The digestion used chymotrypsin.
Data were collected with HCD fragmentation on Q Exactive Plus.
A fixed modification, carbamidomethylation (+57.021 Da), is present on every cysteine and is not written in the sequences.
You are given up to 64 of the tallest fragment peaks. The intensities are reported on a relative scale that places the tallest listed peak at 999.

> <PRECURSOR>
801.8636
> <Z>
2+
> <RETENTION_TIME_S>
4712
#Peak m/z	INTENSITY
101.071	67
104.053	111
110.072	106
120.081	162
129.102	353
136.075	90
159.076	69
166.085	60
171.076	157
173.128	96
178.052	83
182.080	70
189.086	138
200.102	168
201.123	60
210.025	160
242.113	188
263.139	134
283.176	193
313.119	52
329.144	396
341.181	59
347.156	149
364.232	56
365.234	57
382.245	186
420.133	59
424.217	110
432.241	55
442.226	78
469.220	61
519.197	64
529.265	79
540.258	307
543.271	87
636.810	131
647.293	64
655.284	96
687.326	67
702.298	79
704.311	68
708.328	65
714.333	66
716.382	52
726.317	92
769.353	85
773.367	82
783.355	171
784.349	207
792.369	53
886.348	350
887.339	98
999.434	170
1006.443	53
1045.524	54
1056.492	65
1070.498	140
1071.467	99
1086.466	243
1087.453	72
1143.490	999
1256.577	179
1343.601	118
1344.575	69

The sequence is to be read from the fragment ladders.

At charge 2+, a precursor m/z of 801.8636 gives a neutral mass of 1601.713 Da.

y ladder, read from the C-terminal end, beginning with water plus a proton (19.018):
y1 182.080: +163.062 = Y
y2 313.119: +131.039 = M
y3 469.220: +156.101 = R
y4 540.258: +71.038 = A
y5 655.284: +115.026 = D
y6 726.317: +71.033 = A
y7 886.348: +160.031 = C(+57.02)
y8 999.434: +113.086 = L/I
y9 1086.466: +87.032 = S
y10 1143.490: +57.024 = G
y11 1256.577: +113.087 = L/I
y12 1343.601: +87.024 = S
Delta mass, final y ion to intact peptide (MH+): 259.12 = perhaps C(+57.02) + V, or K + M, or M + Q (order unknown)

b series, reading in from the N-terminus, initial value a proton (1.007):
b2 189.086: +188.079 = perhaps G + M, or S + T (order unknown)
b4 347.156: +158.070 = perhaps A + S, or G + T (order unknown)

The complement of y 1343.601 lies 71.04 from b 189.086: A

Result: (188.079 Da)ASLGSLCADARMY, incomplete where a mass is shown. Each L may be isoleucine.

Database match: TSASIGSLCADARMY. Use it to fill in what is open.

Gap 188.079 -> TS (188.080)
The peptide's calculated mass is 1601.718 Da.

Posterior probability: 99%
Interpreted peaks:
M immonium: 104.053
Y immonium: 136.075
internal-SA: 159.076
b2-H2O: 171.076
internal-SI-CO: 173.128
y1: 182.080
b2: 189.086
internal-SI: 201.123
b3-H2O: 242.113
y2: 313.119
b4-H2O: 329.144
b4: 347.156
b5-H2O: 442.226
y3: 469.220
y4: 540.258
y5: 655.284
y6: 726.317
y7: 886.348
y8: 999.434
y9: 1086.466
y10: 1143.490
y11: 1256.577
y12: 1343.601